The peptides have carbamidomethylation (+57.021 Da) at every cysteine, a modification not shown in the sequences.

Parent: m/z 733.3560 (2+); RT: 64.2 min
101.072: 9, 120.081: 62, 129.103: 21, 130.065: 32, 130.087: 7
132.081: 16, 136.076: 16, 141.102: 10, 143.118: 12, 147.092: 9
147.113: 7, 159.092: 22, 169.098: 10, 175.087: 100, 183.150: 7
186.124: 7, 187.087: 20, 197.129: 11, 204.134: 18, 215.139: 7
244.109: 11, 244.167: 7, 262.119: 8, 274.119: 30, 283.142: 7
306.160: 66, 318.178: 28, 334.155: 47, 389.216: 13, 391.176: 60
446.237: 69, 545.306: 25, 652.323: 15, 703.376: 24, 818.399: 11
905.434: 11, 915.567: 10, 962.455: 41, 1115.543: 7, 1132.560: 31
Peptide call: no reliable match

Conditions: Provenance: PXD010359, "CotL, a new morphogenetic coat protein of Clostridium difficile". The sample was taken from Clostridioides difficile 630. The sample: strain: 630; material: spores; extract: total spore proteins, urea 8 M. Enzyme used for proteolysis: trypsin. The mass spectrometer used was Q Exactive HF, with HCD as the fragmentation method.